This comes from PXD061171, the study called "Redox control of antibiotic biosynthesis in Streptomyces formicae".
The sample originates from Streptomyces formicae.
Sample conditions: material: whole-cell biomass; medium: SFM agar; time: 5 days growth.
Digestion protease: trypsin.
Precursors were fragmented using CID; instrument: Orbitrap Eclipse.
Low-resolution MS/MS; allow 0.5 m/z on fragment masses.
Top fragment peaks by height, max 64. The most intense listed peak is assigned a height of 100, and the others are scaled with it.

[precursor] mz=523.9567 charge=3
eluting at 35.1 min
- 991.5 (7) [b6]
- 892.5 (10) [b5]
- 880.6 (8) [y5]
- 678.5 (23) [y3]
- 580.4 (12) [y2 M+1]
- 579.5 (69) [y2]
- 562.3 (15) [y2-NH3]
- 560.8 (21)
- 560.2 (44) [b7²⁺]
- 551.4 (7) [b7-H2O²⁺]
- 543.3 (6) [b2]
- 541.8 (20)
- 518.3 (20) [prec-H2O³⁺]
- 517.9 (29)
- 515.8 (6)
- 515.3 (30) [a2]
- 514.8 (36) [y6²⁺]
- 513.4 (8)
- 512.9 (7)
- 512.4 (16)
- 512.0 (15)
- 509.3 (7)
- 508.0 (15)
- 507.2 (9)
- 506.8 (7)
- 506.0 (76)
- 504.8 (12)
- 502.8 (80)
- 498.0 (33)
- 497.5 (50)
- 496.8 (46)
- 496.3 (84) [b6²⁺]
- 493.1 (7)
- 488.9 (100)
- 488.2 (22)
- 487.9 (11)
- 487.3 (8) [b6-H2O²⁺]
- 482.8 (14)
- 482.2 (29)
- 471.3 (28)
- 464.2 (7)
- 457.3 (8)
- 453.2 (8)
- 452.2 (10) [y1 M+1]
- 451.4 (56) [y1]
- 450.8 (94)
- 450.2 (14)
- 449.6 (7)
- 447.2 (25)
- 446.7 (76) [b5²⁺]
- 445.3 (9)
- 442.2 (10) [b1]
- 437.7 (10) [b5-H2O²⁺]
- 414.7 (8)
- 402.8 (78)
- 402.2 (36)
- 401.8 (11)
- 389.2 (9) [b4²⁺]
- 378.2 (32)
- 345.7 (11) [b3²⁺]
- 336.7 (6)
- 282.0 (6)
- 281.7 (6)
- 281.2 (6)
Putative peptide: (tmtpro)-HTM(ox)SDVQK(tmtpro) (0.99)
Modified residues: a TMTpro tag on the N-terminus, oxidation on M3 and a TMTpro tag on K8 | Elemental formula: C54[13C]14H114N14[15N]4O21S | Theoretical neutral mass: 1568.8478 Da | Mass error: +0.3 ppm | Explained intensity: 35% | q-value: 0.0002 | From protein: NADH-ubiquinone oxidoreductase chain M (KY5_4719, A0A291QE09) | Location: 505-512 | Residues the ladder does not order: none